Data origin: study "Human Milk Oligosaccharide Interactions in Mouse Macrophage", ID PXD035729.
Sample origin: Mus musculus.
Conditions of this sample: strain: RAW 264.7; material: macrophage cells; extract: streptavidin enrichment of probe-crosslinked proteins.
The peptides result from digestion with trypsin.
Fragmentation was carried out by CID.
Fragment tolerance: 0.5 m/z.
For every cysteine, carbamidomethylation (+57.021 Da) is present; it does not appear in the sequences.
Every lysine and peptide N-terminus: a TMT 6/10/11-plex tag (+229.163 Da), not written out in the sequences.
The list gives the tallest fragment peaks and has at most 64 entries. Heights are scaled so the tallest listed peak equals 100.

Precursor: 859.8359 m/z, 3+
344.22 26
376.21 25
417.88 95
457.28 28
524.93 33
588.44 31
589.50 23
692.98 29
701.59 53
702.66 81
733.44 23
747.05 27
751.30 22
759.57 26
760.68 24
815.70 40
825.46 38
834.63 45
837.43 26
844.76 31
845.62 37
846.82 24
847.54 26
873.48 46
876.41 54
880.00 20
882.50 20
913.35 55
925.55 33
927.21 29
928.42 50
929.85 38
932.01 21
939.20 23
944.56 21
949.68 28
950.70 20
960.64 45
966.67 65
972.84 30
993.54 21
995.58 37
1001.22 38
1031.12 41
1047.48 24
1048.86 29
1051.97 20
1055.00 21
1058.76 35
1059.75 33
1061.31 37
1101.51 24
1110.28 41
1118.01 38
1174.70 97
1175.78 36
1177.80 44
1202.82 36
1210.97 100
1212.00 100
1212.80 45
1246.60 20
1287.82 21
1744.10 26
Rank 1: NIMINLMDILEVDTKK (99%)
Formula: C106[13C]12H204N23[15N]3O32S2 | Calculated monoisotopic mass: 2576.4890 Da | Share of listed intensity explained: 40% | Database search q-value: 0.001 | Source protein: Delta(24)-sterol reductase (Dhcr24, Q8VCH6) | Organism: Mus musculus | Neutral mass: 2576.486 Da | Residues whose order the peaks leave open: M7-D8
Peak annotations: b1 (344.22), y1 (376.21), y3++ (417.88), b2 (457.28), y5++ (524.93), y8++ (702.66), y2 (733.44), y9-H2O++ (751.30), y10++ (825.46), y3 (834.63), y11++ (882.50), b6 (928.42), y12++ (939.20), y4 (949.68), y4 isotope (950.70), y13++ (995.58), y5 (1048.86), y14++ (1061.31), b15++ (1101.51), y15++ (1118.01), b8 (1174.70), b8 isotope (1175.78), y6 (1177.80), b9 (1287.82), b13 (1744.10)